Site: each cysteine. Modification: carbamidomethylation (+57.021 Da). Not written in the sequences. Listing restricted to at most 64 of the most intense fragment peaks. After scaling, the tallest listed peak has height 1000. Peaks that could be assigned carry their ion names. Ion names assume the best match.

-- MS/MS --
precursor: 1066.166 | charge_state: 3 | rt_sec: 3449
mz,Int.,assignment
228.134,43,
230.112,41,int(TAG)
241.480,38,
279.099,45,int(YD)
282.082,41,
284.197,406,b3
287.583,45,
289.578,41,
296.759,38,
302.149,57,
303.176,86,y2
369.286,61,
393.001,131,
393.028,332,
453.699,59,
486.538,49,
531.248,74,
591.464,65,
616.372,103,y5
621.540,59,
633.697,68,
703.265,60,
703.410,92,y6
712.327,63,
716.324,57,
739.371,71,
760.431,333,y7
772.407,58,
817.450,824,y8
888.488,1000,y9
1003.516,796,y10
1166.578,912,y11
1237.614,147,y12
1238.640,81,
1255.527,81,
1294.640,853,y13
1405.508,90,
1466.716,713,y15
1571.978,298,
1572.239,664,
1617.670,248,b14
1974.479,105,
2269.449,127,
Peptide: VLAICQDSDDHEAYITAGAYDAGGSSLIQR
Match probability: 90%
Also possible: n/a
Modifications: only the fixed ones
Explained intensity: 69%
Bonds covered: 13 of 29
Residues the ladder does not order: V1-A3, I4-Y14, T16-A17, S26-I28, Q29-R30

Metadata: Organism of origin: Schistosoma mansoni. Adult worms perfused from mice at 45 days, fixed in RNAlater, microdissected; sonicated, RapiGest denaturation, reduction/alkylation, trypsin digestion; nano-LC-MS/MS DDA on Q Exactive HF, Orbitrap Fusion (CID/HCD) or Q Exactive (geLC). Sample details: material: esophageal fragment; time: adult, 45 days after mouse infection. For digestion, trypsin was used.